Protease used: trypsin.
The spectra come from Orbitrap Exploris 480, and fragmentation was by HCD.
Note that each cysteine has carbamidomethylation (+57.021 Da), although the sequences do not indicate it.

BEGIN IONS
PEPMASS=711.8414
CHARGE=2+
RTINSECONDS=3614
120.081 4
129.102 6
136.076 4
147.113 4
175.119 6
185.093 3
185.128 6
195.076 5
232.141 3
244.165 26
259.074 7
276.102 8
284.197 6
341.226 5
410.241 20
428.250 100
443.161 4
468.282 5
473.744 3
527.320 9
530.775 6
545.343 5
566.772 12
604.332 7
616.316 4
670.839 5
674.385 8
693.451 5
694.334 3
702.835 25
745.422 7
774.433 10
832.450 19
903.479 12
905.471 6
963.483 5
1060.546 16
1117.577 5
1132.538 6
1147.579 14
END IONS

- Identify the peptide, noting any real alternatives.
  QM[+15.9949]SPMSAEATVVR (99%)

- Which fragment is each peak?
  {"175.119": "y1", "259.074": "b2-NH3", "276.102": "b2", "443.161": "b4-NH3", "530.775": "y10^2", "545.343": "y5", "674.385": "y6", "702.835": "prec-H2O^2", "745.422": "y7", "832.450": "y8", "1060.546": "y10", "1147.579": "y11"}

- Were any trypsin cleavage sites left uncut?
  No site was missed.